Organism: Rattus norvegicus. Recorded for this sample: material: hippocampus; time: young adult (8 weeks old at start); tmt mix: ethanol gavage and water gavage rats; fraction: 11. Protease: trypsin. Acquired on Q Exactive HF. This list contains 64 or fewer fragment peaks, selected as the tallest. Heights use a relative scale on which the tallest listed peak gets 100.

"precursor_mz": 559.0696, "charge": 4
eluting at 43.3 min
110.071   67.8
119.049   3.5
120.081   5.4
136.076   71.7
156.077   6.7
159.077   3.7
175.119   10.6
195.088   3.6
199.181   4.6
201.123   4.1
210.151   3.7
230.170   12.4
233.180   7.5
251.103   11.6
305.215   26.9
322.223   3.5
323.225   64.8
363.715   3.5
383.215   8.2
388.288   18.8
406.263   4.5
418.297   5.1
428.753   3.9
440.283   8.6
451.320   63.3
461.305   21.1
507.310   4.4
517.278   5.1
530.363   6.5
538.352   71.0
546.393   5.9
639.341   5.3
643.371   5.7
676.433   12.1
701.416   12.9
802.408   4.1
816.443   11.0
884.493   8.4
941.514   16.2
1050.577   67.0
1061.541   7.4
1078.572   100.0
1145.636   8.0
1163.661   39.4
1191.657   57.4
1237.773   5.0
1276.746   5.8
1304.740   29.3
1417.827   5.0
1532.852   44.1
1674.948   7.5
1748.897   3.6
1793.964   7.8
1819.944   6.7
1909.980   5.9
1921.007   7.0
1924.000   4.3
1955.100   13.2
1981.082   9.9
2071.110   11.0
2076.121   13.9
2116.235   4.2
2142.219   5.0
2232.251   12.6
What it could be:
- [+304.2071]-LNTNHGHILLDYSK[+304.2071] (99%)
Modifications: a TMTpro tag on the N-terminus and a TMTpro tag on K14
Formula: C88[13C]14H163N23[15N]4O28
Monoisotopic mass: 2232.2512 Da
Error: -0.9 ppm
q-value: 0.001
Protein match: Glucose-6-phosphate isomerase (Gpi, Q6P6V0)
Order not fixed by the main ion series: N2-H5
Assigned peaks: 110.071 immonium H | 136.076 immonium Y | 195.088 int HG | 251.103 int YS | 305.215 intact tag | 418.297 b1 | 451.320 y1 | 538.352 y2 | 701.416 y3 | 816.443 y4 | 884.493 b5 | 941.514 b6 | 1050.577 a7 | 1061.541 b7-NH3 | 1078.572 b7 | 1163.661 a8 | 1191.657 b8 | 1276.746 a9 | 1304.740 b9 | 1417.827 b10 | 1532.852 b11